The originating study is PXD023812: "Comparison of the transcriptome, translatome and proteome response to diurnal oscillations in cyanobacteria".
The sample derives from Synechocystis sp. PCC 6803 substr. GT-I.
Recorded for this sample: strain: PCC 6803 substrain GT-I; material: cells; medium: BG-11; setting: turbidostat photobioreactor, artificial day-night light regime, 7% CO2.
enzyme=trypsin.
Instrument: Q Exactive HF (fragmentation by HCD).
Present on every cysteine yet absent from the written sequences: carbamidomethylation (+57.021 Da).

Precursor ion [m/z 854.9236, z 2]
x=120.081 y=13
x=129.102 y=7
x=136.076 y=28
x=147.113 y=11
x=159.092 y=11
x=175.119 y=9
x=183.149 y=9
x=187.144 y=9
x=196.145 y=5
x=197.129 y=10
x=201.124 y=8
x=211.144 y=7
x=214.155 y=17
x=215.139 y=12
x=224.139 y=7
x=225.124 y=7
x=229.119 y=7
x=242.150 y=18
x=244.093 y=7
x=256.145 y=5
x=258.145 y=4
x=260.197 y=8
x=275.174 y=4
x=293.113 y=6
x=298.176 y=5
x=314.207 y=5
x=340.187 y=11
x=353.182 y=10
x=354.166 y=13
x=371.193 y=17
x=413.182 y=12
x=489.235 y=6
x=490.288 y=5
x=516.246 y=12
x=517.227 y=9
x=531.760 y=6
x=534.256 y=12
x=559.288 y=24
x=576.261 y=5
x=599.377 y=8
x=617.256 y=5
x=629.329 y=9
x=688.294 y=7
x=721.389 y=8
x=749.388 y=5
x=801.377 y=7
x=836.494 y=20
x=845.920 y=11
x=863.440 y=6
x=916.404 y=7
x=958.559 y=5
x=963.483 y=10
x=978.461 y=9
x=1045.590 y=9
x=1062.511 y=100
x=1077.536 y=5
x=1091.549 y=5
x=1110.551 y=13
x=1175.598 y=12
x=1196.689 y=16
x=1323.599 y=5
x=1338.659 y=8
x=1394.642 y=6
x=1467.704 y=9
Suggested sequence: QLEYIPEDFQALDK
Reliability: probable
Other contenders: none in contention
Elemental formula: C78H117N17O26
Calculated mass: 1707.8356 Da
Intensity explained: 59%
Bond coverage: 6 of 13
Protein: Biosynthetic arginine decarboxylase 2 (speA2, P72587)
Protein's organism: Synechocystis sp.
Order taken from the database: Q1-L2, P6-D8, F9-D13
Peaks accounted for:
ion	m/z
y1	147.113
y6	721.389
y9	1062.511
y9 2+	531.760
y10	1175.598
y11	1338.659
y12	1467.704
b2	242.150
b3	371.193
b4	534.256
y1-H2O	129.102
b2-H2O	224.139
b2-NH3	225.124
b3-H2O	353.182
b3-NH3	354.166
b4-H2O	516.246
b4-NH3	517.227
b5-H2O	629.329
a2	214.155
precursor-H2O 2+	845.920
IP-CO internal	183.149
LD-CO internal	201.124
IP internal	211.144
LD internal	229.119
EY internal	293.113
IPE internal	340.187
PEDFQ internal	617.256
PEDFQA internal	688.294
immonium F	120.081
immonium Y	136.076